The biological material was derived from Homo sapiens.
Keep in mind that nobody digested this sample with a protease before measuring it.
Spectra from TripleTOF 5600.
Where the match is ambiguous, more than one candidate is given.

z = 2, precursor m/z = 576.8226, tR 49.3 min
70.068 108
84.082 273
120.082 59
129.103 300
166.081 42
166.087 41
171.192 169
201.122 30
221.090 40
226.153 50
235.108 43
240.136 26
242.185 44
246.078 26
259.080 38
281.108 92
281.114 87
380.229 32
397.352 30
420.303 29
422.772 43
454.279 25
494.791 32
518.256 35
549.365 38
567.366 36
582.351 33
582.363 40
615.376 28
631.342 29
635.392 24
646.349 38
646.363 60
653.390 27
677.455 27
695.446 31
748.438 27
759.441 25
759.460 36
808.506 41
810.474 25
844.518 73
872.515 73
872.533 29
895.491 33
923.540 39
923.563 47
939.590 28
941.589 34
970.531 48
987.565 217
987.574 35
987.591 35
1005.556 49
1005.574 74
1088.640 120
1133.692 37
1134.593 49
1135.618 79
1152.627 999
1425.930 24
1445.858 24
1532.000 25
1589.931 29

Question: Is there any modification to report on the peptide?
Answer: Yes. Mods: oxidation on M3.

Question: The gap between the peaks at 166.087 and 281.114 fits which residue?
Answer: The residue matching the gap of 115.027 is aspartate (D), residue mass 115.027.

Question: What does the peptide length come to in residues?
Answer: 9 amino acid residues.

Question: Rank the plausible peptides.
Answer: KEM(ox)LKLLDF
Estimated confidence: 99%

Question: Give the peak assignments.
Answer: 84.08: immonium K-NH3, 987.57: b_8, 281.11: y_2, 646.36: b_5, 120.08: immonium F, 970.53: b_8-NH3, 923.56: b_8-CH4SO, 166.09: y_1, 582.36: b_5-CH4SO, 518.26: b_4, 895.49: y_7, 380.23: b_6++, 695.45: b_6-CH4SO, 872.53: b_7, 240.14: b_2-H2O, 759.44: b_6

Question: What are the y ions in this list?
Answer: y1, y2 and y7.

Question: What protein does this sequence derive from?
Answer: Small ribosomal subunit protein eS17 (RPS17, P08708), residues 103 to 111.